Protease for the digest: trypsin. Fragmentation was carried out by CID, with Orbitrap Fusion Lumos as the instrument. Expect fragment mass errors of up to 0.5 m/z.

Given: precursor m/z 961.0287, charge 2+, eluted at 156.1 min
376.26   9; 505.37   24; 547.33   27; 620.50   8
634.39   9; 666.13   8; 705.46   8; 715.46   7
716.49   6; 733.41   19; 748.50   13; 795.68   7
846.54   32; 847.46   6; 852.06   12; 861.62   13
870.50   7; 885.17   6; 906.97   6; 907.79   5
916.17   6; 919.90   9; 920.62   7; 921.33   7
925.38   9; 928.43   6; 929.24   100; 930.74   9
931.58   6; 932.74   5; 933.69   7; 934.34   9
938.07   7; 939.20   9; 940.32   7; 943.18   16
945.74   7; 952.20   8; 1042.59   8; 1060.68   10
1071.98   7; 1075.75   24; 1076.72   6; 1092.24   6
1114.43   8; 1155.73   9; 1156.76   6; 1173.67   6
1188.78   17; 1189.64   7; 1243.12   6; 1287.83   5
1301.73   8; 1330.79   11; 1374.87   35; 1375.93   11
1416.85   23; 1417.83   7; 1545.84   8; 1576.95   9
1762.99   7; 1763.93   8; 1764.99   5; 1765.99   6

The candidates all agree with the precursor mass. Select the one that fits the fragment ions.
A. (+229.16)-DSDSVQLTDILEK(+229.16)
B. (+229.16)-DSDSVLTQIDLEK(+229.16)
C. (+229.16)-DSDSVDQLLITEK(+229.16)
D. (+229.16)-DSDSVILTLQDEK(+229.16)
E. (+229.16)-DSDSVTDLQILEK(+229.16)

(+229.16)-DSDSVILTLQDEK(+229.16), listed as D. Matched b and y fragment ions: 15 for A, 13 for B, 12 for C, 19 for D and 11 for E.

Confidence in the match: 0.99
Ions assigned: 376.26 -> y1+, 505.37 -> y2+, 620.50 -> y3+, 748.50 -> y4+, 861.62 -> y5+, 1075.75 -> y7+, 1188.78 -> y8+, 1287.83 -> y9+, 1374.87 -> y10+, 1576.95 -> y12+, 547.33 -> b3+, 634.39 -> b4+, 733.41 -> b5+, 846.54 -> b6+, 1060.68 -> b8+, 1173.67 -> b9+, 1301.73 -> b10+, 1416.85 -> b11+, 1545.84 -> b12+, 945.74 -> y6-NH3+, 715.46 -> b5-H2O+, 1042.59 -> b8-H2O+, 1155.73 -> b9-H2O+, 705.46 -> a5+, 952.20 -> prec-H2O++, 847.46 -> b6+ iso1, 1076.72 -> y7+ iso1, 1189.64 -> y8+ iso1, 1375.93 -> y10+ iso1, 1417.83 -> b11+ iso1